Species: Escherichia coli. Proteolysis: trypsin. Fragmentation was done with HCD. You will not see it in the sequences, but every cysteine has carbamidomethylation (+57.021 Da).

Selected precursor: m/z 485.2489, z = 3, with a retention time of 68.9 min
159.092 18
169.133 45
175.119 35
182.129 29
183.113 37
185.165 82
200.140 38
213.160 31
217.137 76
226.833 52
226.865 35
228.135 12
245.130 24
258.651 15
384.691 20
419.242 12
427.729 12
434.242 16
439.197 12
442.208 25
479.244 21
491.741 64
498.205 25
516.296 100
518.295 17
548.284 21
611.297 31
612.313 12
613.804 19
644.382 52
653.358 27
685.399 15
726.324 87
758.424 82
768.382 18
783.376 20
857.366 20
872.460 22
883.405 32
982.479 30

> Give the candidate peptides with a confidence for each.
QVMIVDDHPLMR (prob. 99%)

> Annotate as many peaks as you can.
y1 +R	175.119
y3 +LM	419.242
y4 +P	516.296
y4^2	258.651
y5 +H	653.358
y6 +D	768.382
y6^2	384.691
y7 +D	883.405
y7^2	442.208
y8 +V	982.479
y8^2	491.741
y9^2 +I	548.284
y10^2 +M	613.804
b2 +QV	228.135
b7-H2O	783.376
a2	200.140
precursor-H2O^3	479.244

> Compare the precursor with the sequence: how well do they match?
The calculated value is m/z 485.2479, and the resulting error is +2.2 ppm.